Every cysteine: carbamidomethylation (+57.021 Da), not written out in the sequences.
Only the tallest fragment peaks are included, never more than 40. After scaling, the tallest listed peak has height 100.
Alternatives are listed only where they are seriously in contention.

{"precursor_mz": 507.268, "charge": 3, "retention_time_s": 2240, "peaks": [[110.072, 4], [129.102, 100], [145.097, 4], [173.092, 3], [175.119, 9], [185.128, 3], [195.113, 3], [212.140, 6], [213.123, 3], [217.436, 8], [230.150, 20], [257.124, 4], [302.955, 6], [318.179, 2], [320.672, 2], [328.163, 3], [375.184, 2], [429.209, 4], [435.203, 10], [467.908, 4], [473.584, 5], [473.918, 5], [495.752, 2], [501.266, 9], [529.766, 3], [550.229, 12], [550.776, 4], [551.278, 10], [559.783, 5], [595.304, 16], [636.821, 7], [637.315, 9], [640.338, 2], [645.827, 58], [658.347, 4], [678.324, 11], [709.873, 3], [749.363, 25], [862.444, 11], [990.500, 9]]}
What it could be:
1. TKTAQQIAKDMER: very strong
Modifications: none
Formula: C62H110N20O22S
Calculated monoisotopic mass: 1518.7824 Da
Backbone bonds with an ion: 11 of 12
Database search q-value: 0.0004
Protein's organism: Homo sapiens
Precursor neutral mass: 1518.782 Da
Residues the ladder does not order: M11-E12
Ion assignments:
ion	m/z
y11++	645.827
y6+	749.363
b2+	230.150
y10++	595.304
y4+	550.229
y7+	862.444
y5+	678.324
y3+	435.203
y1+	175.119
parent-H2O+++	501.266
y11-NH3++	637.315
y8+	990.500
y11-H2O++	636.821
b2-H2O+	212.140
y9++	559.783
y12+++ isotope	473.918
y12+++	473.584
internal QQ	257.124
b6+	658.347
internal TAQQ	429.209
y9-H2O++	550.776
internal TA-CO	145.097
internal TA	173.092
y12++	709.873
internal IA	185.128
internal AQQ	328.163
b2-NH3+	213.123
y8++	495.752
y6++	375.184
b6-H2O+	640.338
b6-H2O++	320.672

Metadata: Organism(s): Homo sapiens. Experimental condition: strain: HEK293; material: cells; extract: FLAG immunoprecipitation. Cleaved with trypsin. For these measurements the instrument was Q Exactive HF and fragmentation was done by HCD.